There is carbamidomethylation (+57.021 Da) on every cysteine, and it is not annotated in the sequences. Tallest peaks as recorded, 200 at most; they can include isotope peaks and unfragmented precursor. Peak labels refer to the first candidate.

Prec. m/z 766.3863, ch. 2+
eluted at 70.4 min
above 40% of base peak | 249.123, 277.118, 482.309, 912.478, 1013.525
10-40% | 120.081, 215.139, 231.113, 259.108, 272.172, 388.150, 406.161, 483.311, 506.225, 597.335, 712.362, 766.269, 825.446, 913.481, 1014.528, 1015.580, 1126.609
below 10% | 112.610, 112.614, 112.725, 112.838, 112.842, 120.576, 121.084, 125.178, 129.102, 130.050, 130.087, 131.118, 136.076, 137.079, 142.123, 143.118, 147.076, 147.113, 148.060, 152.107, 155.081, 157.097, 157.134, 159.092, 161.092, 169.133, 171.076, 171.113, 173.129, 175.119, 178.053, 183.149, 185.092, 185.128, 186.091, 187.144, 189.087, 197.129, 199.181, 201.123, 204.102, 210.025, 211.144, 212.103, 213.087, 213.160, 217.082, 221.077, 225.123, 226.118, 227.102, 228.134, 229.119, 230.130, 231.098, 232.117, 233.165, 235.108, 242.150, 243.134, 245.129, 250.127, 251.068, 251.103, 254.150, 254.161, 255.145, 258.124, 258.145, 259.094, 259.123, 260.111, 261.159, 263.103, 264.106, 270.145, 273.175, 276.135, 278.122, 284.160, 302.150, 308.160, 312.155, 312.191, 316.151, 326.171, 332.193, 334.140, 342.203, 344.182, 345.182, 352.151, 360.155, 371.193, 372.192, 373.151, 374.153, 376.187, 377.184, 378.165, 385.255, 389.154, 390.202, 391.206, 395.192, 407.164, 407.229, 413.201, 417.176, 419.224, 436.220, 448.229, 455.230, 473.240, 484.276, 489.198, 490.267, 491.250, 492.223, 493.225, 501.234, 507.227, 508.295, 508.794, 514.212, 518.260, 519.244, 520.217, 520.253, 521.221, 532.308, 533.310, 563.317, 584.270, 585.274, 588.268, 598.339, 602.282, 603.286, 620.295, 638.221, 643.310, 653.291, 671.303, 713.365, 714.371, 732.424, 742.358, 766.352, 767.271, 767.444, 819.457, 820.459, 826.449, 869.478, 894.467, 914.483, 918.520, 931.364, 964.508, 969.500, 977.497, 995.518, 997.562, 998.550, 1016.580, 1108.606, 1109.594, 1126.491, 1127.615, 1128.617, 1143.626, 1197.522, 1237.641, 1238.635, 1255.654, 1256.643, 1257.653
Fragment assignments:
  175.119 y1
  272.172 y2
  385.255 y3
  482.309 y4
  597.335 y5
  712.362 y6
  825.446 y7
  912.478 y8
  1013.525 y9
  1126.609 y10
  1255.654 y11
  277.118 b2
  406.161 b3
  519.244 b4
  620.295 b5
  254.161 y2-H2O
  255.145 y2-NH3
  894.467 y8-H2O
  448.229 y8-NH3²⁺
  995.518 y9-H2O
  1108.606 y10-H2O
  1237.641 y11-H2O
  259.108 b2-H2O
  388.150 b3-H2O
  501.234 b4-H2O
  602.282 b5-H2O
  249.123 a2
  378.165 a3
  491.250 a4
  161.092 TS-CO internal
  171.076 TS-H2O internal
  173.129 SL-CO internal
  183.149 PI-CO internal
  185.092 DP-CO internal
  187.144 LT-CO internal
  189.087 TS internal
  197.129 LT-H2O internal
  201.123 SL internal
  211.144 PI internal
  213.087 DP internal
  215.139 LT internal
  225.123 EL-H2O internal
  229.119 LD internal
  243.134 EL internal
  316.151 SLD internal
  326.171 DPI internal
  344.182 ELT internal
  372.192 FEL-H2O internal
  390.202 FEL internal
  120.081 F immonium
  121.084 F immonium 13C
  250.127 a2 13C
  260.111 b2-H2O 13C
  273.175 y2 13C
  278.122 b2 13C
  345.182 ELT internal 13C
  389.154 b3-H2O 13C
  391.206 FEL internal 13C
  407.164 b3 13C
  483.311 y4 13C
  598.339 y5 13C
  603.286 b5-H2O 13C
  713.365 y6 13C
  714.371 y6 13C2
  826.449 y7 13C
  913.481 y8 13C
  914.483 y8 13C2
  1014.528 y9 13C
  1127.615 y10 13C
  1128.617 y10 13C2
  1238.635 y11-H2O 13C
First choice: EFELTSLDDPIPR
ID confidence: moderate
Also possible: EFELTSIDDPIPR, very weak
Mass alone cannot separate the I and L versions.

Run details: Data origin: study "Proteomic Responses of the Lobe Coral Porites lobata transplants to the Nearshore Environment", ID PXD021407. Sample origin: Porites lobata. Reciprocal transplant experiment with lobe coral colonies from a polluted nearshore site and a less polluted offshore site, testing whether the populations are locally adapted. Fragments of three colonies per population were back- or cross-transplanted for 30 days (4 origin-by-site treatments) and the coral host proteome was compared. The sample: material: coral fragment; extract: host S9 post-mitochondrial protein fraction, tryptic digest. Protein cleavage by trypsin. Fragmentation: HCD; instrument: Q Exactive.